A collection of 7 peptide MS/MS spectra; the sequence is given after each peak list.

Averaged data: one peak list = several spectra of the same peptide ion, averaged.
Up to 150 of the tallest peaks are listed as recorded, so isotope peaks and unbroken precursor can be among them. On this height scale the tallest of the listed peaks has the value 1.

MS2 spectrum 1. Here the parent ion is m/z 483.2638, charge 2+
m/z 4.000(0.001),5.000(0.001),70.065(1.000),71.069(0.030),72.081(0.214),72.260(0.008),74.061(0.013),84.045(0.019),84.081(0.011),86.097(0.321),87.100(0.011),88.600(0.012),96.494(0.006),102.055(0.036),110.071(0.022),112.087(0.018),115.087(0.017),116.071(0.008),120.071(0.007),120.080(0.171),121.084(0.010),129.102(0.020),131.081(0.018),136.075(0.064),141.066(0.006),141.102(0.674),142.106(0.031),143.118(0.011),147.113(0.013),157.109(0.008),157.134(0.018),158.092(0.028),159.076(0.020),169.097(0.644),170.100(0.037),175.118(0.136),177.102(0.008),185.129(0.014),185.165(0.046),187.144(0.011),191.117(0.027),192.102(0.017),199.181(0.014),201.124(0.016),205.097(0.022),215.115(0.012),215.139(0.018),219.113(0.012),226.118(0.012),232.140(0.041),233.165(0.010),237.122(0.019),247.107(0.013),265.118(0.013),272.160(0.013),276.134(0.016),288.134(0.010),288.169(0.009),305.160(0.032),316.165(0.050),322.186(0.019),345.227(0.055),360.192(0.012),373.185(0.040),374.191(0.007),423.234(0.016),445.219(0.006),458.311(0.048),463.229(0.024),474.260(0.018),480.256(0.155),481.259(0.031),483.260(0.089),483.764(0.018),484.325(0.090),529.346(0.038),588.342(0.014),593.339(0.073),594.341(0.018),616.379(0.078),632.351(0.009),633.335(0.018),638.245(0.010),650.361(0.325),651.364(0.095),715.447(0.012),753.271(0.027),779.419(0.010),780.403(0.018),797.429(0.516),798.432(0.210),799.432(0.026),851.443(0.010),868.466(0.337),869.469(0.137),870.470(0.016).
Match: PAFGLGTFR
Confidence: 99%
Modifications: none; Share of listed intensity explained: 83%; Bonds covered: 8 of 8
Peak annotations:
  70.065 immonium P
  71.069 immonium P isotope
  74.061 immonium T
  86.097 immonium L/I
  87.100 immonium L/I isotope
  112.087 immonium R-NH3
  120.080 immonium F
  121.084 immonium F isotope
  131.081 internal-GT-CO
  141.066 internal-GT-H2O
  141.102 a2
  142.106 a2 isotope
  157.109 y1-H2O
  158.092 y1-NH3
  159.076 internal-GT
  169.097 b2
  170.100 b2 isotope
  175.118 y1
  177.102 internal-FG-CO
  191.117 internal-AF-CO
  205.097 internal-FG
  219.113 internal-AF
  272.160 internal-LGT
  276.134 internal-AFG
  288.169 a3
  305.160 y2-NH3
  316.165 b3
  322.186 y2
  373.185 b4
  374.191 b4 isotope
  423.234 y3
  463.229 y4-NH3
  474.260 parent-H2O 2+
  480.256 y4
  481.259 y4 isotope
  483.260 parent 2+
  483.764 parent 2+ isotope
  593.339 y5
  594.341 y5 isotope
  632.351 y6-H2O
  633.335 y6-NH3
  650.361 y6
  651.364 y6 isotope
  779.419 y7-H2O
  780.403 y7-NH3
  797.429 y7
  798.432 y7 isotope
  799.432 y7 2nd isotope
  851.443 y8-NH3
  868.466 y8
  869.469 y8 isotope
  870.470 y8 2nd isotope

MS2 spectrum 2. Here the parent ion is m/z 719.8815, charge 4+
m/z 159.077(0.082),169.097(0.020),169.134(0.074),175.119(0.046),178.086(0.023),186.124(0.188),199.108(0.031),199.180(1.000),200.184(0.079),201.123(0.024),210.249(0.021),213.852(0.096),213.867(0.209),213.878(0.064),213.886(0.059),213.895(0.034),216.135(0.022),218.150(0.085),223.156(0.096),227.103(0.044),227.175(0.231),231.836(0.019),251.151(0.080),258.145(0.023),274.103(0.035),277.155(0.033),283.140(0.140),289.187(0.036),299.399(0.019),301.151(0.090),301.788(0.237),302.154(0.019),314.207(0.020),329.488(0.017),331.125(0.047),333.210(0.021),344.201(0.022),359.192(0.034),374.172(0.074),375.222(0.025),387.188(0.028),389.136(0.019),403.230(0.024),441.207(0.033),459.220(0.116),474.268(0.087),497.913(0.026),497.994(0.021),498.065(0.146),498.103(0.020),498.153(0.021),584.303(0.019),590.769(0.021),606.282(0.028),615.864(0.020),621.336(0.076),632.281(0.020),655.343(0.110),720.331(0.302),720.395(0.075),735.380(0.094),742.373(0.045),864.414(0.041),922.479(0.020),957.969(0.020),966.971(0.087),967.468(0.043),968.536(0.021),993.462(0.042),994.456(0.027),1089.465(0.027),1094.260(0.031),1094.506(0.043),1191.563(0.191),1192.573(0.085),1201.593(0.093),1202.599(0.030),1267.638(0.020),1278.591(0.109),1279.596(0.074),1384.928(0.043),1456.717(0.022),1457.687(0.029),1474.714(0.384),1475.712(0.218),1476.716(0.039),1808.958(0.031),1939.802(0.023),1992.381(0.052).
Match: N(+0.98)LAYTKLISADGKPVLPTEENFANAAK
Confidence: 90%
Modifications: deamidation on N1; Share of listed intensity explained: 13%; Bonds covered: 10 of 26
Peak annotations:
  201.123 a2
  218.150 y2
  289.187 y3
  403.230 y4
  474.268 y5
  621.336 y6
  735.380 y7
  742.373 y14-NH3 2+
  864.414 y8
  993.462 y9
  994.456 y9 isotope
  1094.506 y10
  1191.563 y11
  1192.573 y11 isotope

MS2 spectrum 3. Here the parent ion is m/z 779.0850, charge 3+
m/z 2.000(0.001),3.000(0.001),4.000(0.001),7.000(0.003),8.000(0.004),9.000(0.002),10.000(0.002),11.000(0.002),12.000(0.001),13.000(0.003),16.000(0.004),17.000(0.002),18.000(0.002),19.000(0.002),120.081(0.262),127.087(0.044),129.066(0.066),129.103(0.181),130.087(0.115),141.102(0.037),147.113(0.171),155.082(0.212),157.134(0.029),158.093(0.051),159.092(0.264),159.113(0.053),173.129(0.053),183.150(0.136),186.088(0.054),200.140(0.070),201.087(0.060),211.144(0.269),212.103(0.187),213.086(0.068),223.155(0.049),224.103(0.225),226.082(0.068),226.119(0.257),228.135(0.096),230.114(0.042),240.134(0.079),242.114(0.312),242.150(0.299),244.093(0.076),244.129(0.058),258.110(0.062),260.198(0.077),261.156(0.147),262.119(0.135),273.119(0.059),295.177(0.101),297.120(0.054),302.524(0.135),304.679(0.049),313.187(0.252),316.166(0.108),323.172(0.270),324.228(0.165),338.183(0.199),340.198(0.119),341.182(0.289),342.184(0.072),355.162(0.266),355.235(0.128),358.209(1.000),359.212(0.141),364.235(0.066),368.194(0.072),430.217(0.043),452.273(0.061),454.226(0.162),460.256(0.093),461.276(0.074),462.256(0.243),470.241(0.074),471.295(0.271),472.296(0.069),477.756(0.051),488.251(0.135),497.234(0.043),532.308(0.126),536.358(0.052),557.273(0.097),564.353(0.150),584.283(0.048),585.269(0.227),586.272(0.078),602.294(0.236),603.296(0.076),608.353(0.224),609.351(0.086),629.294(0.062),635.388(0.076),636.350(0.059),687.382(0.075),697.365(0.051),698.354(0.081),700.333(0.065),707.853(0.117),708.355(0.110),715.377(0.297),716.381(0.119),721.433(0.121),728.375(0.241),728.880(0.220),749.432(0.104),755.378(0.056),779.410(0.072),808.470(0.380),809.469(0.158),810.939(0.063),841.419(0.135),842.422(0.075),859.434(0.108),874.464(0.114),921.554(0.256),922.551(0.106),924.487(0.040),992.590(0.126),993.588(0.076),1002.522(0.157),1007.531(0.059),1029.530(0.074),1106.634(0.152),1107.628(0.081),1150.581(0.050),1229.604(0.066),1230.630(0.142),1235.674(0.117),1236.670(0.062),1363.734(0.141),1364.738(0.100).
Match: PGSVFNIGSLGAENALSLHLPNK
Confidence: 99%
Modifications: none; Share of listed intensity explained: 69%; Bonds covered: 20 of 22
Peak annotations:
  120.081 immonium F
  127.087 a2
  129.066 internal-GA
  129.103 y1-H2O
  130.087 y1-NH3
  147.113 y1
  155.082 b2
  158.093 internal-NA-CO
  183.150 internal-LP-CO
  186.088 internal-NA
  200.140 internal-NI-CO
  201.087 internal-AE
  211.144 internal-LP
  212.103 internal-PN
  224.103 b3-H2O
  226.082 internal-EN-H2O
  228.135 internal-NI
  242.114 b3
  242.150 internal-LGA
  244.093 internal-EN
  244.129 y2-NH3
  258.110 internal-GAE
  261.156 y2
  262.119 internal-FN
  304.679 y5 2+
  313.187 a4
  323.172 b4-H2O
  338.183 internal-SLH
  340.198 y3-H2O
  341.182 b4
  342.184 b4 isotope
  358.209 y3
  359.212 y3 isotope
  364.235 internal-LHL
  452.273 y8-H2O 2+
  460.256 a5
  461.276 y8 2+
  470.241 b5-H2O
  471.295 y4
  472.296 y4 isotope
  488.251 b5
  584.283 b6-H2O
  585.269 b6-NH3
  586.272 b6-NH3 isotope
  602.294 b6
  603.296 b6 isotope
  608.353 y5
  609.351 y5 isotope
  687.382 a7
  697.365 b7-H2O
  698.354 b7-NH3
  715.377 b7
  716.381 b7 isotope
  721.433 y6
  755.378 b8-NH3
  808.470 y7
  809.469 y7 isotope
  810.939 y16 2+
  841.419 b9-H2O
  842.422 b9-H2O isotope
  859.434 b9
  921.554 y8
  922.551 y8 isotope
  992.590 y9
  993.588 y9 isotope
  1029.530 b11
  1106.634 y10
  1107.628 y10 isotope
  1235.674 y11
  1236.670 y11 isotope
  1363.734 y13
  1364.738 y13 isotope

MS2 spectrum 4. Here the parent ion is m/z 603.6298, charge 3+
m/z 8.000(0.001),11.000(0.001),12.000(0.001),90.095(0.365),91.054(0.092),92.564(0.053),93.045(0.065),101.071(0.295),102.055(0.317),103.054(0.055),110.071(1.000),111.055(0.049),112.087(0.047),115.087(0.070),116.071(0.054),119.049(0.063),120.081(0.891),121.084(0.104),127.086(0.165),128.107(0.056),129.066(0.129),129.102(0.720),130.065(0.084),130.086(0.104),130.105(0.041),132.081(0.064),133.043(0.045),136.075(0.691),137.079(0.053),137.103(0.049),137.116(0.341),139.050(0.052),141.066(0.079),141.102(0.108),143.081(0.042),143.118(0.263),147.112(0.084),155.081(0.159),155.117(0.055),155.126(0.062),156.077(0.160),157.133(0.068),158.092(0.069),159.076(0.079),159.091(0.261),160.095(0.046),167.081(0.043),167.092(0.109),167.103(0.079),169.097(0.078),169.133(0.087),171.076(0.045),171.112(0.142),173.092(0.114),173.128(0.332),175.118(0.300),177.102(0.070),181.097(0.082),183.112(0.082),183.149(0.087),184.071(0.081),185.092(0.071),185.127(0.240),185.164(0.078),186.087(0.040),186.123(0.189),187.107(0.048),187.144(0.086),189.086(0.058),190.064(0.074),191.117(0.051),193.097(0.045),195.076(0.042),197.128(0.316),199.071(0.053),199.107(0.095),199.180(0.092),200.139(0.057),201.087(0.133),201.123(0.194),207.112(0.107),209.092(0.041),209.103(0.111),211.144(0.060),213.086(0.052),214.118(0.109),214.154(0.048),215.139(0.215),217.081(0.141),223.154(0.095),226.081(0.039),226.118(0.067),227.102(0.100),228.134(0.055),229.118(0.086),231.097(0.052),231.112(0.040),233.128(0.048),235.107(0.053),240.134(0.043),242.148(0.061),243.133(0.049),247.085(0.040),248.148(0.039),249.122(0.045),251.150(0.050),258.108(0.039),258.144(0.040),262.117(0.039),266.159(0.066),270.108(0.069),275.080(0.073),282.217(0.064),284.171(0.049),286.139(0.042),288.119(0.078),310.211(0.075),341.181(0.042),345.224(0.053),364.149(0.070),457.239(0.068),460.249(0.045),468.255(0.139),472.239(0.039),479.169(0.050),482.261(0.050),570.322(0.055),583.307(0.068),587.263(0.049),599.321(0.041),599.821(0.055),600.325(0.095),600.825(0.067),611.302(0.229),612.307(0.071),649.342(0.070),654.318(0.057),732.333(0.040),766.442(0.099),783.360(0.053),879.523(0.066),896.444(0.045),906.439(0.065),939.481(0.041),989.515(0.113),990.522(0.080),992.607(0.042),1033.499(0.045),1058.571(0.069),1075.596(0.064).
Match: NCGFGLIAHIEGEPSHK
Confidence: 90%
Modifications: none; Share of listed intensity explained: 26%; Bonds covered: 9 of 16
Peak annotations:
  102.055 immonium E
  110.071 immonium H
  120.081 immonium F
  121.084 immonium F isotope
  129.102 y1-H2O
  130.086 y1-NH3
  130.105 y1-H2O isotope
  147.112 y1
  177.102 y3-H2O 2+
  190.064 a2
  226.118 y4-NH3 2+
  247.085 a3
  262.117 internal-GFG
  266.159 y2-H2O
  275.080 b3
  284.171 y2
  468.255 y4
  479.169 b5
  654.318 y6
  783.360 y7
  896.444 y8
  1033.499 y9

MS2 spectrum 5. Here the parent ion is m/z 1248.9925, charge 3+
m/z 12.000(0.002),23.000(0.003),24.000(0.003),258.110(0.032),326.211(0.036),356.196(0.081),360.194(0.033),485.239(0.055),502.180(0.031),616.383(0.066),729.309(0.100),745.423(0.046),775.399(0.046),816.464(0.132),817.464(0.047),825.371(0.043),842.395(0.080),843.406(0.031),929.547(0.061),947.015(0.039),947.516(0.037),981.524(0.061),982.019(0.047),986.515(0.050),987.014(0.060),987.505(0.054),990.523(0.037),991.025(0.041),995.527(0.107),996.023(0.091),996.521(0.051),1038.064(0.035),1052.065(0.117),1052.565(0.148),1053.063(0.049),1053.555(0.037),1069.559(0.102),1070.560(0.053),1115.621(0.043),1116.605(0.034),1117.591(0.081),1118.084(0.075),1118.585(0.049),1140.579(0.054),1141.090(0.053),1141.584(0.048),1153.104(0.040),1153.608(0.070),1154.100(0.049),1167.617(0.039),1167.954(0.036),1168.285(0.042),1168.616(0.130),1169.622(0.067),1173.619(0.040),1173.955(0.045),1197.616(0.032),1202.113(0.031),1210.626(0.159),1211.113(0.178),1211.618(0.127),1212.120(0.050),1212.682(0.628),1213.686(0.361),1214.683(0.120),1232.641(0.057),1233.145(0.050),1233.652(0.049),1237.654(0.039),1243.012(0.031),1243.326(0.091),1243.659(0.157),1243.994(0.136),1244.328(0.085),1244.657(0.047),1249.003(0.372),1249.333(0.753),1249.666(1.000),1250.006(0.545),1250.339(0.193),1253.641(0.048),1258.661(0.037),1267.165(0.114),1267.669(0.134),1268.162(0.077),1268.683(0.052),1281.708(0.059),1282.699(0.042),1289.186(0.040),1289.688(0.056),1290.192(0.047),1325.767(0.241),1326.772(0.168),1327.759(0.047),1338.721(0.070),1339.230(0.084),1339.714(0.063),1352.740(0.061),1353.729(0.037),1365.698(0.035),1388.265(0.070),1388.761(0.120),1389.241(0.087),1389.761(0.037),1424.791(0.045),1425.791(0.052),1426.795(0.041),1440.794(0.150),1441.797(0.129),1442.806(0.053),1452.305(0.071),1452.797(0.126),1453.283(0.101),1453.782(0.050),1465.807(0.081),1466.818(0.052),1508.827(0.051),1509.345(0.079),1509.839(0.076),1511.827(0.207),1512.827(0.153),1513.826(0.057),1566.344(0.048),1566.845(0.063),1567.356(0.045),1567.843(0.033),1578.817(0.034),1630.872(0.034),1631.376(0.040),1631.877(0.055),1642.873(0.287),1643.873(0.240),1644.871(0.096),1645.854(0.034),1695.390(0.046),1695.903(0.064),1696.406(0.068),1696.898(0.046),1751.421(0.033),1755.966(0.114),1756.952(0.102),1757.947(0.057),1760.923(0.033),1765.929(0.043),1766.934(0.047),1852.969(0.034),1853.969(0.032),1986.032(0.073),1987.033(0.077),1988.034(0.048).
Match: NLQEEDIKVVLAIANDSHLMADLPWIAESIQLR
Confidence: 99%
Modifications: none; Share of listed intensity explained: 91%; Bonds covered: 24 of 32
Peak annotations:
  258.110 internal-QE
  356.196 b3
  485.239 b4
  502.180 internal-QEED
  616.383 y5
  729.309 b6
  745.423 y6
  816.464 y7
  817.464 y7 isotope
  825.371 b7-NH3
  842.395 b7
  843.406 b7 isotope
  929.547 y8
  947.015 y16 2+
  947.516 y16 2+ isotope
  981.524 y17-H2O 2+
  982.019 y17-H2O 2+ isotope
  986.515 b18-H2O 2+
  987.014 b18-H2O 2+ isotope
  987.505 b18-H2O 2+ 2nd isotope
  990.523 y17 2+
  991.025 y17 2+ isotope
  995.527 b18 2+
  996.023 b18 2+ isotope
  996.521 b18 2+ 2nd isotope
  1052.065 b19 2+
  1052.565 b19 2+ isotope
  1053.063 b19 2+ 2nd isotope
  1053.555 b19 2+ 3rd isotope
  1069.559 b9
  1070.560 b9 isotope
  1115.621 y9
  1117.591 b20 2+
  1118.084 b20 2+ isotope
  1118.585 b20 2+ 2nd isotope
  1140.579 y20 2+
  1141.090 y20 2+ isotope
  1141.584 y20 2+ 2nd isotope
  1153.104 b21 2+
  1153.608 b21 2+ isotope
  1154.100 b21 2+ 2nd isotope
  1168.616 b10
  1169.622 b10 isotope
  1202.113 b22-NH3 2+
  1210.626 b22 2+
  1211.113 b22 2+ isotope
  1211.618 b22 2+ 2nd isotope
  1212.120 b22 2+ 3rd isotope
  1212.682 y10
  1213.686 y10 isotope
  1214.683 y10 2nd isotope
  1232.641 y22 2+
  1233.145 y22 2+ isotope
  1233.652 y22 2+ 2nd isotope
  1243.012 parent-H2O 3+
  1243.326 parent-NH3 3+
  1243.659 parent-NH3 3+ isotope
  1243.994 parent-NH3 3+ 2nd isotope
  1244.328 parent-NH3 3+ 3rd isotope
  1249.003 parent 3+
  1249.333 parent 3+ isotope
  1249.666 parent 3+ 2nd isotope
  1250.006 parent 3+ 3rd isotope
  1258.661 b23-NH3 2+
  1267.165 b23 2+
  1267.669 b23 2+ isotope
  1268.162 b23 2+ 2nd isotope
  1268.683 b23 2+ 3rd isotope
  1281.708 b11
  1282.699 b11 isotope
  1289.186 y23 2+
  1289.688 y23 2+ isotope
  1290.192 y23 2+ 2nd isotope
  1325.767 y11
  1326.772 y11 isotope
  1327.759 y11 2nd isotope
  1338.721 y24 2+
  1339.230 y24 2+ isotope
  1339.714 y24 2+ 2nd isotope
  1352.740 b12
  1353.729 b12 isotope
  1388.265 y25 2+
  1388.761 y25 2+ isotope
  1389.241 y25 2+ 2nd isotope
  1389.761 y25 2+ 3rd isotope
  1440.794 y12
  1441.797 y12 isotope
  1442.806 y12 2nd isotope
  1452.305 y26 2+
  1452.797 y26 2+ isotope
  1453.283 y26 2+ 2nd isotope
  1453.782 y26 2+ 3rd isotope
  1465.807 b13
  1466.818 b13 isotope
  1508.827 y27 2+
  1509.345 y27 2+ isotope
  1509.839 y27 2+ 2nd isotope
  1511.827 y13
  1512.827 y13 isotope
  1513.826 y13 2nd isotope
  1566.344 y28 2+
  1566.845 y28 2+ isotope
  1567.356 y28 2+ 2nd isotope
  1567.843 y28 2+ 3rd isotope
  1630.872 y29 2+
  1631.376 y29 2+ isotope
  1631.877 y29 2+ 2nd isotope
  1642.873 y14
  1643.873 y14 isotope
  1644.871 y14 2nd isotope
  1645.854 y14 3rd isotope
  1695.390 y30 2+
  1695.903 y30 2+ isotope
  1696.406 y30 2+ 2nd isotope
  1696.898 y30 2+ 3rd isotope
  1755.966 y15
  1756.952 y15 isotope
  1757.947 y15 2nd isotope
  1765.929 b16
  1766.934 b16 isotope
  1852.969 b17
  1853.969 b17 isotope

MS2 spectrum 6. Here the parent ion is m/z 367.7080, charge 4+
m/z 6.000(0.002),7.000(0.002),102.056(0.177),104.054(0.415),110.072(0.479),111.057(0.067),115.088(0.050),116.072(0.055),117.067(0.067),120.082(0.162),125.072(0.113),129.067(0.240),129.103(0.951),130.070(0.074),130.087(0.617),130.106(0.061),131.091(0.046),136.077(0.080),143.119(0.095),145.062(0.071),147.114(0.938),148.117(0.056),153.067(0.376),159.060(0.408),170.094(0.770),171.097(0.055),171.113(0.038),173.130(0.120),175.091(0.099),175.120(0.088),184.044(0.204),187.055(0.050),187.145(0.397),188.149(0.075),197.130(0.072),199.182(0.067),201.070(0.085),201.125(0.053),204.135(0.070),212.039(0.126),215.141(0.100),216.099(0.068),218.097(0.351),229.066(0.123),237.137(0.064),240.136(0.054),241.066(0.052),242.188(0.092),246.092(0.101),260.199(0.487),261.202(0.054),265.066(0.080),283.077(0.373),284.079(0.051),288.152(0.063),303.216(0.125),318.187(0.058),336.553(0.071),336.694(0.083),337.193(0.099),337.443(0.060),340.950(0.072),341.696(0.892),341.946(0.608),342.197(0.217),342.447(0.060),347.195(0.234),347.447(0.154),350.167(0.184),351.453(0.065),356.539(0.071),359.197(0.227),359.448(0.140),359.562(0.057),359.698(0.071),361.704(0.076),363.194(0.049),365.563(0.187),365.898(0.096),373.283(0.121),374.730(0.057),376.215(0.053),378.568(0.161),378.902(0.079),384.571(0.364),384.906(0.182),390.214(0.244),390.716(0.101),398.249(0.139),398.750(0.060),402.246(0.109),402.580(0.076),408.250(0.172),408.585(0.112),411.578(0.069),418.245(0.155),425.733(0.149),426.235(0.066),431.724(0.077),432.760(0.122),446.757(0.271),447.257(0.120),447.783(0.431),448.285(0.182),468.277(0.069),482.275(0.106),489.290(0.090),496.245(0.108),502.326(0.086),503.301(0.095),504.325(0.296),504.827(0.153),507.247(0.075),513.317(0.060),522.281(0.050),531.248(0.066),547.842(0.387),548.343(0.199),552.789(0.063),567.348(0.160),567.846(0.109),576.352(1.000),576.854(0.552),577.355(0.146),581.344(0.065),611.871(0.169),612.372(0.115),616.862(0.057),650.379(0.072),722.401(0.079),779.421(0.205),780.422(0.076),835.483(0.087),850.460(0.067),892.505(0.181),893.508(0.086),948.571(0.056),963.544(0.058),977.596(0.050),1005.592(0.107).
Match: NMAGSLVRHEIIK
Confidence: 99%
Modifications: none; Share of listed intensity explained: 47%; Bonds covered: 10 of 12
Peak annotations:
  102.056 immonium E
  104.054 immonium M
  110.072 immonium H
  129.103 y1-H2O
  130.087 y1-NH3
  130.106 y1-H2O isotope
  131.091 y1-NH3 isotope
  147.114 y1
  148.117 y1 isotope
  187.145 y3 2+
  216.099 internal-AGS
  218.097 a2
  229.066 b2-NH3
  242.188 y2-H2O
  246.092 b2
  260.199 y2
  261.202 y2 isotope
  336.553 y8 3+
  365.563 y9 3+
  365.898 y9 3+ isotope
  373.283 y3
  384.571 y10 3+
  384.906 y10 3+ isotope
  398.249 y6 2+
  398.750 y6 2+ isotope
  408.250 y11 3+
  408.585 y11 3+ isotope
  447.783 y7 2+
  448.285 y7 2+ isotope
  502.326 y4
  504.325 y8 2+
  504.827 y8 2+ isotope
  522.281 internal-VRHE
  547.842 y9 2+
  548.343 y9 2+ isotope
  567.348 y10-H2O 2+
  567.846 y10-H2O 2+ isotope
  576.352 y10 2+
  576.854 y10 2+ isotope
  577.355 y10 2+ 2nd isotope
  611.871 y11 2+
  612.372 y11 2+ isotope

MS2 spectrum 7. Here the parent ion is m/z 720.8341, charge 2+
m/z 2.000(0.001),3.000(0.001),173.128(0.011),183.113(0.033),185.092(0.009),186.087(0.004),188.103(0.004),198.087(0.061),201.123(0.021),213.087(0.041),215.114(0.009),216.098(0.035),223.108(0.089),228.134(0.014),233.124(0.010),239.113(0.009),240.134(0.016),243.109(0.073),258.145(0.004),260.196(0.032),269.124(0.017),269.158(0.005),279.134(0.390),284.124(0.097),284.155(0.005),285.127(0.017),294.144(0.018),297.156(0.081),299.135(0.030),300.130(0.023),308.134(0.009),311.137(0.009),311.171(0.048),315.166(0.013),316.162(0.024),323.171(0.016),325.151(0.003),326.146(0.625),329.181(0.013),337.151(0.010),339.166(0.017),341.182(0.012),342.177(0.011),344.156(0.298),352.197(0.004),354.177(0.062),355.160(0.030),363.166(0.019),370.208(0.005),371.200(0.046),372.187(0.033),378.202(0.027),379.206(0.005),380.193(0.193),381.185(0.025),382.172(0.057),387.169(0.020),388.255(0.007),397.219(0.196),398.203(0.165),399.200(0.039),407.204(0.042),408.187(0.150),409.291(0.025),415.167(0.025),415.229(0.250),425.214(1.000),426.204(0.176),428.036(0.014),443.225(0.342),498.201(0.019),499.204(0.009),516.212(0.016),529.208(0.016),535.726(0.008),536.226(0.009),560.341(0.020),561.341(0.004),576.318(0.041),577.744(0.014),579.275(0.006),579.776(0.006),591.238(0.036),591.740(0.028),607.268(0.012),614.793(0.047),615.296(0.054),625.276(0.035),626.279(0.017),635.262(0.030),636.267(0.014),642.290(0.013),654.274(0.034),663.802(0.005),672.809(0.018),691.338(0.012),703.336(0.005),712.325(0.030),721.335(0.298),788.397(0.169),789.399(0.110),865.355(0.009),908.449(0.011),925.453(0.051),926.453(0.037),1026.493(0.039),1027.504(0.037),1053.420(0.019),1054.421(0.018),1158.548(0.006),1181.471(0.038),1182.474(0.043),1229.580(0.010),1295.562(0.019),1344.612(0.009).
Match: PDAMTHPDGMQIK
Confidence: 90%
Modifications: none; Share of listed intensity explained: 17%; Bonds covered: 9 of 12
Peak annotations:
  185.092 a2
  213.087 b2
  260.196 y2
  284.124 b3
  285.127 b3 isotope
  387.169 a4
  388.255 y3
  415.167 b4
  498.201 b5-H2O
  499.204 b5-H2O isotope
  516.212 b5
  576.318 y5
  579.275 y10 2+
  579.776 y10 2+ isotope
  591.238 b11 2+
  591.740 b11 2+ isotope
  614.793 y11 2+
  615.296 y11 2+ isotope
  635.262 b6-H2O
  636.267 b6-H2O isotope
  691.338 y6
  712.325 parent-NH3 2+
  788.397 y7
  789.399 y7 isotope
  865.355 b8
  925.453 y8
  926.453 y8 isotope
  1026.493 y9
  1027.504 y9 isotope
  1053.420 b10
  1054.421 b10 isotope
  1181.471 b11
  1182.474 b11 isotope

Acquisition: Sample species: Escherichia coli. Fragmentation was carried out by HCD.